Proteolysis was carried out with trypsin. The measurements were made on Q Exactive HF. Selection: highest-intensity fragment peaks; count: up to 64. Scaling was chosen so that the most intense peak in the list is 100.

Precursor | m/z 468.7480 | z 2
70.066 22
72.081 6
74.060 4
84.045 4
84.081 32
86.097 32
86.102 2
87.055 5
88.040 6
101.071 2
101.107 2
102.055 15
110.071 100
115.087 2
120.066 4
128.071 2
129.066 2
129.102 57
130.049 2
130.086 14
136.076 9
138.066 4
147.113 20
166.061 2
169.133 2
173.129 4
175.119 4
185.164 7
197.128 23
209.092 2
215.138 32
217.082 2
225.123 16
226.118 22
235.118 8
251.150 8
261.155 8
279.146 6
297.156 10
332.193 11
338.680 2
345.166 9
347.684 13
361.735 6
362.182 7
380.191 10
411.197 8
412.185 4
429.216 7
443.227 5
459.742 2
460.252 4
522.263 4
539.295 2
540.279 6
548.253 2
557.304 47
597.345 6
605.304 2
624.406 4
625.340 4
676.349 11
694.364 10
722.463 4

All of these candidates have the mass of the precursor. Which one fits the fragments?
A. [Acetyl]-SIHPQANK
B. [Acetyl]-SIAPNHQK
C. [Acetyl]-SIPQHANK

The answer is A.

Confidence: strong, 85%
Identified fragments:
| m/z | ion |
|---|---|
| 70.066 | imm P |
| 84.045 | imm Q-NH3 |
| 84.081 | imm K-NH3 |
| 86.097 | imm L/I |
| 87.055 | imm N |
| 101.071 | imm Q |
| 101.107 | imm K |
| 102.055 | a1 |
| 110.071 | imm H |
| 129.102 | y1-H2O |
| 130.049 | b1 |
| 130.086 | y1-NH3 |
| 147.113 | y1 |
| 215.138 | a2 |
| 225.123 | b2-H2O |
| 226.118 | internal-PQ |
| 235.118 | internal-HP |
| 251.150 | internal-IH |
| 261.155 | y2 |
| 297.156 | internal-PQA |
| 332.193 | y3 |
| 347.684 | y6(2+) |
| 362.182 | b3-H2O |
| 380.191 | b3 |
| 411.197 | internal-PQAN |
| 443.227 | y4-NH3 |
| 459.742 | prec-H2O(2+) |
| 460.252 | y4 |
| 540.279 | y5-NH3 |
| 557.304 | y5 |
| 605.304 | b5 |
| 676.349 | b6 |
| 694.364 | y6 |